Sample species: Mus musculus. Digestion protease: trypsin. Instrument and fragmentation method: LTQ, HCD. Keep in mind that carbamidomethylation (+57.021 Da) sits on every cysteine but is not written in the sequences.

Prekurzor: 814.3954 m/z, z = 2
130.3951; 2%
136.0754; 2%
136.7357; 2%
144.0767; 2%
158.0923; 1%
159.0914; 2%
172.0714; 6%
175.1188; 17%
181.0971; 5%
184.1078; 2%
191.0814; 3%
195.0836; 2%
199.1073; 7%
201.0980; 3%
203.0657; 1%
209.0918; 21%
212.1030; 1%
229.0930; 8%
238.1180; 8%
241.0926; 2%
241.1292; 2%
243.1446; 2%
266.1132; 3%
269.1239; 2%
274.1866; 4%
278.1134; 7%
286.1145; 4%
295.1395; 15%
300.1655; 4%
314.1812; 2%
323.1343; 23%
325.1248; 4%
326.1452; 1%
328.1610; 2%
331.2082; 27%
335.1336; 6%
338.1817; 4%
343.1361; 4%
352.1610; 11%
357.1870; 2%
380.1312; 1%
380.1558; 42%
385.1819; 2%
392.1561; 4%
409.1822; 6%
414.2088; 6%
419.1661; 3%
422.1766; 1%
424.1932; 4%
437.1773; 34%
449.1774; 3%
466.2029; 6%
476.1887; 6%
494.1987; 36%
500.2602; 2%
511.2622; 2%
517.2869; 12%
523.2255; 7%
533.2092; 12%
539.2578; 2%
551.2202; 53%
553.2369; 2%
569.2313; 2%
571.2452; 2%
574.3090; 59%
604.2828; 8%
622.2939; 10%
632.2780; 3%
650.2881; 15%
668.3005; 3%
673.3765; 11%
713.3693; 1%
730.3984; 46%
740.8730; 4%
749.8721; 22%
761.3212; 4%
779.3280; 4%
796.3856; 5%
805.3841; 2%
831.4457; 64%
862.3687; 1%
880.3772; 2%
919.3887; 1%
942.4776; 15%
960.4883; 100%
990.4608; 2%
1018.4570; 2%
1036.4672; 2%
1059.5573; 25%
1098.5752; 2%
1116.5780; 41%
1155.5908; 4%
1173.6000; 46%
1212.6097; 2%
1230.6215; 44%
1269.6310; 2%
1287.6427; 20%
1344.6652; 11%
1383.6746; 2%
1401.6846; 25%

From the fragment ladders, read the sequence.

Taking the precursor at m/z 814.3954 with its charge of 2+, we get a neutral mass of 1626.776 Da.

y series from the C-terminal end, starting value H2O + H+ (19.018):
y1 175.1188: +156.1010 = R
y2 274.1866: +99.0678 = V
y3 331.2082: +57.0216 = G
y4 517.2869: +186.0787 = W
y5 574.3090: +57.0221 = G
y6 673.3765: +99.0675 = V
y7 730.3984: +57.0219 = G
y8 831.4457: +101.0473 = T
y9 960.4883: +129.0426 = E
y10 1059.5573: +99.0690 = V
y11 1116.5780: +57.0207 = G
y12 1173.6000: +57.0220 = G
y13 1230.6215: +57.0215 = G
y14 1287.6427: +57.0212 = G
y15 1344.6652: +57.0225 = G
y16 1401.6846: +57.0194 = G
From the last y ion up to MH+: 226.10 = possibly E + P

b ladder (N-terminus first), start = proton (1.007):
b ion 569.2313: +568.2240 = a gap that this step does not resolve
b ion 668.3005: +99.0692 = V

So far the sequence reads [226.10]GGGGGGVETGVGWGVR, with masses in place of the unread parts.

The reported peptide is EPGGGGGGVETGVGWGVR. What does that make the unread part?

The gap of 226.10 is EP, calculated 226.095.
Whole peptide: calculated 1626.775 Da, measured 1626.776.

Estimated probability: 99%
Matched peaks: 175.12 = y1; 274.19 = y2; 331.21 = y3; 517.29 = y4; 574.31 = y5; 673.38 = y6; 730.40 = y7; 831.45 = y8; 960.49 = y9; 1059.56 = y10; 1116.58 = y11; 1173.60 = y12; 1230.62 = y13; 1287.64 = y14; 1344.67 = y15; 1401.68 = y16; 749.87 = y17++; 569.23 = b8; 668.30 = b9; 158.09 = y1-NH3; 314.18 = y3-NH3; 500.26 = y4-NH3; 713.37 = y7-NH3; 942.48 = y9-H2O; 1098.58 = y11-H2O; 1155.59 = y12-H2O; 1212.61 = y13-H2O; 1269.63 = y14-H2O; 1383.67 = y16-H2O; 740.87 = y17-H2O++; 209.09 = b2-H2O; 266.11 = b3-H2O; 323.13 = b4-H2O; 380.16 = b5-H2O; 437.18 = b6-H2O; 494.20 = b7-H2O; 551.22 = b8-H2O; 650.29 = b9-H2O; 779.33 = b10-H2O; 880.38 = b11-H2O; 1036.47 = b13-H2O; 199.11 = a2; 805.38 = precursor-H2O++; 172.07 = int. GGG; 212.10 = int. PGG; 229.09 = int. GGGG; 269.12 = int. PGGG; 326.15 = int. PGGGG; 159.09 = imm. W